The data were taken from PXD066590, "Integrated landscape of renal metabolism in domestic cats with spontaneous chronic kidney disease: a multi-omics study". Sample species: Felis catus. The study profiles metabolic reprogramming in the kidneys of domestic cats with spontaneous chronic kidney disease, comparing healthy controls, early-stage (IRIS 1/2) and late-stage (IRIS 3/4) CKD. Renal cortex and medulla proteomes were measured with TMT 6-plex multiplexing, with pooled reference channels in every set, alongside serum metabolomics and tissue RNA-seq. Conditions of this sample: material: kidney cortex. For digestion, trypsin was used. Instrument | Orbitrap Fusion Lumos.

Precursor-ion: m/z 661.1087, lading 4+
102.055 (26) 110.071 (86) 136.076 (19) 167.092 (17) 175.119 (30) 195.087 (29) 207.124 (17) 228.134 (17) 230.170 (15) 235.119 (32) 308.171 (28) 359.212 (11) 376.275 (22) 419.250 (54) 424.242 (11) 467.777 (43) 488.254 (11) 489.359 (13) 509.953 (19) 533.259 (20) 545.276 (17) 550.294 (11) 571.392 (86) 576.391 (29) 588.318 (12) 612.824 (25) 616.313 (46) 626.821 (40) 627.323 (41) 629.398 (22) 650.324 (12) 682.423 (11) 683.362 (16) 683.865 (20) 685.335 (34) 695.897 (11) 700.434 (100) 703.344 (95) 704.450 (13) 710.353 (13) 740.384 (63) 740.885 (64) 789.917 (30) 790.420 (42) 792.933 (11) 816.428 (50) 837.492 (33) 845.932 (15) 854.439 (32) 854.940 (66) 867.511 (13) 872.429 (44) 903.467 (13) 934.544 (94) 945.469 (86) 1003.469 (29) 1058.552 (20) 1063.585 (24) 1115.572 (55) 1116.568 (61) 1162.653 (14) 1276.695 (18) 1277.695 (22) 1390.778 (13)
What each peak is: 175.119 is y1 | 571.392 is y5 | 700.434 is y6 | 837.492 is y7 | 419.250 is y7++ | 934.544 is y8 | 467.777 is y8++ | 1063.585 is y9 | 1162.653 is y10 | 1276.695 is y11 | 359.212 is b1 | 488.254 is b2 | 545.276 is b3 | 616.313 is b4 | 703.344 is b5 | 816.428 is b6 | 945.469 is b7 | 1058.552 is b8 | 1115.572 is b9 | 626.821 is b10++ | 683.362 is b11++ | 740.384 is b12++ | 789.917 is b13++ | 854.439 is b14++ | 682.423 is y6-H2O | 685.335 is b5-H2O | 845.932 is b14-NH3++ | 588.318 is a4 | 167.092 is int GH-CO | 195.087 is int GH | 207.124 is int PH-CO | 228.134 is int LN | 235.119 is int PH | 308.171 is int LGH | 102.055 is imm(E) | 110.071 is imm(H) | 230.170 is intact tag | 627.323 is b10++ iso1 | 683.865 is b11++ iso1 | 740.885 is b12++ iso1 | 790.420 is b13++ iso1 | 854.940 is b14++ iso1 | 1116.568 is b9 iso1 | 1277.695 is y11 iso1
Putative peptide: (tmt)-EEGASLELGHLNVEPHEGLLLR - very strong, 99%
Elemental formula: C113[13C]4H190N31[15N]O37
Precursor error: -0.7 ppm
Protein match: Glycosyl hydrolase family 13 catalytic domain-containing protein (SLC3A2, A0ABI8A966)
Location: 502-523
Order not shown by the fragments: G18-L21
Probably mixed in: (tmt)-NVEGQDMLYQSLK(tmt), charge 3, m/z 661.69; its peaks: 376.275 is y1 | 489.359 is y2 | 576.391 is y3 | 704.450 is y4 | 867.511 is y5 | 872.429 is b6 | 1003.469 is b7